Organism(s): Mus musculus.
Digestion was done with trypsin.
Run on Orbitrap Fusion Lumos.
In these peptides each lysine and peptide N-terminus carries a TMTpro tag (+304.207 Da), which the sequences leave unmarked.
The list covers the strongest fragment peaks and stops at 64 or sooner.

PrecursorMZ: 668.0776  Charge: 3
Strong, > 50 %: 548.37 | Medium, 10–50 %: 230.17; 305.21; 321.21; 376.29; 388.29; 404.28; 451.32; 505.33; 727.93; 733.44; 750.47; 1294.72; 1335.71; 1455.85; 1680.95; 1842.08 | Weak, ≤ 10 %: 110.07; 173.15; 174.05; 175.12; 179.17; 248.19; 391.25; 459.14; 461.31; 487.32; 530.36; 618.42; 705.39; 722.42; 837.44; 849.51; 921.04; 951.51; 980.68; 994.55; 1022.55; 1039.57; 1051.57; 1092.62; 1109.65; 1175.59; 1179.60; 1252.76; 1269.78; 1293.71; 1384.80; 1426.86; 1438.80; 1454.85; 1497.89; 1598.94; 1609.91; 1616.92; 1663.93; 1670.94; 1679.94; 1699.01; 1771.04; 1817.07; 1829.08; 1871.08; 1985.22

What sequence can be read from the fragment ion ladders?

Precursor m/z = 668.0776, charge = 3+, neutral mass = 2001.211 Da.

y series from the C-terminal end, starting value H2O + H+ (19.018):
y1 451.32: +432.30 = K(+304.21)
y2 548.37: +97.05 = P
y3 980.68: +432.31 = K(+304.21)
y5 1269.78: +289.10 = maybe C + W; order not shown
y6 1384.80: +115.02 = D
y7 1497.89: +113.09 = L/I
y8 1598.94: +101.05 = T
Subtract the last y ion from the whole peptide (MH+): 403.28 = V with the terminal +304.21

Reading the b ions from the N-terminus, with a proton (1.007) as the start:
b1 404.28: +403.27 = V with the terminal +304.21
b2 505.33: +101.05 = T
b3 618.42: +113.09 = L/I
b4 733.44: +115.02 = D
b? 951.51: +218.07 = maybe A + M(+15.99), or M + S; order not shown
b? 1022.55: +71.04 = A
b? 1454.85: +432.30 = K(+304.21)
Subtract the last b ion from the whole peptide (MH+, less water): 529.36 = maybe K(+304.21) + P; order not shown

From these steps alone: VTLD<218.07>AKPK. L is written for L/I.

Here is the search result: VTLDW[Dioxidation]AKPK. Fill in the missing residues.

218.07 = W[Dioxidation] (calculated 218.069)
The peptide's calculated mass is 2001.208 Da.

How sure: 90%
Marked peaks:
305.21  intact tag
376.29  a1+
404.28  b1+
451.32  y1+
487.32  b2-H2O+
505.33  b2+
530.36  y2-H2O+
548.37  y2+
618.42  b3+
722.42  internal W[Dioxidation]AK
727.93  b7++
733.44  b4+
837.44  internal DW[Dioxidation]AK
951.51  b5+
980.68  y3+
994.55  a6+
1022.55  b6+
1252.76  y5-NH3+
1269.78  y5+
1384.80  y6+
1426.86  a7+
1454.85  b7+
1497.89  y7+
1598.94  y8+